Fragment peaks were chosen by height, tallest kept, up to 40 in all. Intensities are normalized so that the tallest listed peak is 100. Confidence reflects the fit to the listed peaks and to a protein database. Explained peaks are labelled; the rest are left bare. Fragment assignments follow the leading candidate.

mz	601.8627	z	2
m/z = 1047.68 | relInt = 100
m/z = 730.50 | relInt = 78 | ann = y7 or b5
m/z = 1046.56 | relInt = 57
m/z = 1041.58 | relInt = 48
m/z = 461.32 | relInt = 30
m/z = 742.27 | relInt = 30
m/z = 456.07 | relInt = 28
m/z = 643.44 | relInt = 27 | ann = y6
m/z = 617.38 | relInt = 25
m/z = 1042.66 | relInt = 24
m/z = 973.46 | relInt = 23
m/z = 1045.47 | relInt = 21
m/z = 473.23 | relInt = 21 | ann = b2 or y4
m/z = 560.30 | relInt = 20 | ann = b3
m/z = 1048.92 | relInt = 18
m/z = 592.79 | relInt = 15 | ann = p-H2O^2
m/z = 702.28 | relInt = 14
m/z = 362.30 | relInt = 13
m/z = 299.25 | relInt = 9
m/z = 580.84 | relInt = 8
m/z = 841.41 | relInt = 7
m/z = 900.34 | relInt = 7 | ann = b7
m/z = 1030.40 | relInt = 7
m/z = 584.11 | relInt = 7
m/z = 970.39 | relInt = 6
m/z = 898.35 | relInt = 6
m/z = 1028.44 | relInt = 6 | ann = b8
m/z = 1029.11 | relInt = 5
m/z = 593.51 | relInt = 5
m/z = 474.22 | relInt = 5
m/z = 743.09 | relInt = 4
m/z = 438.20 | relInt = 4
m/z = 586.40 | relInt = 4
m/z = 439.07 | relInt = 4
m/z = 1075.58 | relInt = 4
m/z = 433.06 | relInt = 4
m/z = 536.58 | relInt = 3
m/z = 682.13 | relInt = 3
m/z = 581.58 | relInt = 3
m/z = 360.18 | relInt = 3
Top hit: (tmtpro)-APSVAAVQR
Probability correct: 0.30
Other possibilities: none
Measured neutral mass: 1201.711 Da

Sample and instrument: The biological material was derived from Mus musculus. Dermis lysed in SDS/TEAB, S-Trap digestion with trypsin, TMTpro labelling of 12 samples, PNGaseF, high-pH RP-HPLC into 24 fractions, nanoLC on a 110 cm µPAC column, Orbitrap Fusion Lumos. Sample conditions: material: dermis. Digested with trypsin. Note that the data were acquired on Orbitrap Fusion Lumos with CID fragmentation. Fragment m/z values are accurate only to about 0.5.